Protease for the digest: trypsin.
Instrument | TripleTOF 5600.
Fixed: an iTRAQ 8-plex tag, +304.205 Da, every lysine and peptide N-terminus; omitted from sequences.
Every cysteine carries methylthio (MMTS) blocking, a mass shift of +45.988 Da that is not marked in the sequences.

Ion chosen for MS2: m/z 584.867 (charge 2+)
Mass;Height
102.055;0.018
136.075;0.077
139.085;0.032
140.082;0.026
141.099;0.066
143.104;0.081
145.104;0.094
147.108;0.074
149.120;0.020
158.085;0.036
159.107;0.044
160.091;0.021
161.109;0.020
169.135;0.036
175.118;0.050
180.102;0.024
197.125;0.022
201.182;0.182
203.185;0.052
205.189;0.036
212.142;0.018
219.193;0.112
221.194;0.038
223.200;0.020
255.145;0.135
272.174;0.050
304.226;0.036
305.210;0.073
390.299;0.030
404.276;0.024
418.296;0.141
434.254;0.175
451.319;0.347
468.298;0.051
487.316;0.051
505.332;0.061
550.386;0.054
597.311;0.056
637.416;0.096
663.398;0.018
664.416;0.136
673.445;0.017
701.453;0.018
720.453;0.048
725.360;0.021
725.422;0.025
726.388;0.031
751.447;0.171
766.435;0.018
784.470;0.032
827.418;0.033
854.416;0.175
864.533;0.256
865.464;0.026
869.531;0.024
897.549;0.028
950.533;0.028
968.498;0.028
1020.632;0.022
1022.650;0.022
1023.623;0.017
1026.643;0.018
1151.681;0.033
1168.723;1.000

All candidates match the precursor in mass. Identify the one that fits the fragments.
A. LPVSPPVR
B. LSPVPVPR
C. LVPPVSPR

The answer is B. Number of matched b and y ions: 5 for A, 8 for B and 4 for C.

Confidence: probable
Annotation:
y7 751.447
b1 418.296
y6 664.416
y2-NH3 255.145
b2 505.332
y4 468.298
b2-H2O 487.316
y2 272.174
y1 175.118
a1 390.299
b4 701.453